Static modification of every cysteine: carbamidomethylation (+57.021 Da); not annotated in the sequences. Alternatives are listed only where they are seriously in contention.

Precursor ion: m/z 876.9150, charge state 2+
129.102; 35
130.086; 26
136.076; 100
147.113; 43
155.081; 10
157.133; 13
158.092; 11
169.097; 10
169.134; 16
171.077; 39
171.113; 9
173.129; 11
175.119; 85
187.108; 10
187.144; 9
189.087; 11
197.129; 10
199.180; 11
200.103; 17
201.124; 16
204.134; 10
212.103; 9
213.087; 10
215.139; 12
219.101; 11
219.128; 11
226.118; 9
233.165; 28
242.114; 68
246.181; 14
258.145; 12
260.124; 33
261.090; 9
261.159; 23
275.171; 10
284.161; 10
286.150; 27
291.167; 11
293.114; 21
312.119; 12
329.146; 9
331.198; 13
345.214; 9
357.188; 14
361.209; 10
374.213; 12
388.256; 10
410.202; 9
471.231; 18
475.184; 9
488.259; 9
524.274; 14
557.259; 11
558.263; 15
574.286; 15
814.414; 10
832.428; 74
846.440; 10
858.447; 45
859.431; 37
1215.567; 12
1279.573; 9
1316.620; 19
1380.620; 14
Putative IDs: {"TSAITSMM[Oxidation]NYLYDVK": 0.55, "TSAITSM[Oxidation]MNYLYDVK": 0.45}
The site of the modification is ambiguous.
Fragment assignments, taking the likeliest candidate:
129.102; 35 y1-H2O
130.086; 26 y1-NH3
136.076; 100 immonium Y
147.113; 43 y1
155.081; 10 ?
157.133; 13 ?
158.092; 11 ?
169.097; 10 ?
169.134; 16 ?
171.077; 39 b2-H2O
171.113; 9 ?
173.129; 11 ?
175.119; 85 ?
187.108; 10 ?
187.144; 9 ?
189.087; 11 b2
197.129; 10 ?
199.180; 11 ?
200.103; 17 ?
201.124; 16 ?
204.134; 10 ?
212.103; 9 ?
213.087; 10 ?
215.139; 12 ?
219.101; 11 ?
219.128; 11 ?
226.118; 9 ?
233.165; 28 ?
242.114; 68 b3-H2O
246.181; 14 y2
258.145; 12 ?
260.124; 33 b3
261.090; 9 ?
261.159; 23 ?
275.171; 10 ?
284.161; 10 ?
286.150; 27 ?
291.167; 11 ?
293.114; 21 ?
312.119; 12 ?
329.146; 9 ?
331.198; 13 ?
345.214; 9 ?
357.188; 14 ?
361.209; 10 y3
374.213; 12 ?
388.256; 10 ?
410.202; 9 ?
471.231; 18 ?
475.184; 9 ?
488.259; 9 ?
524.274; 14 y4
557.259; 11 ?
558.263; 15 ?
574.286; 15 ?
814.414; 10 ?
832.428; 74 ?
846.440; 10 ?
858.447; 45 ?
859.431; 37 ?
1215.567; 12 y10-CH4SO
1279.573; 9 y10
1316.620; 19 y11-CH4SO
1380.620; 14 y11

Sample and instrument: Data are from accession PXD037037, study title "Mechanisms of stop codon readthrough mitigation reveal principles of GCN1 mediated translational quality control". The study's record names Caenorhabditis elegans and Homo sapiens. enzyme=trypsin. Tandem mass spectra were obtained on Q Exactive HF by means of HCD fragmentation.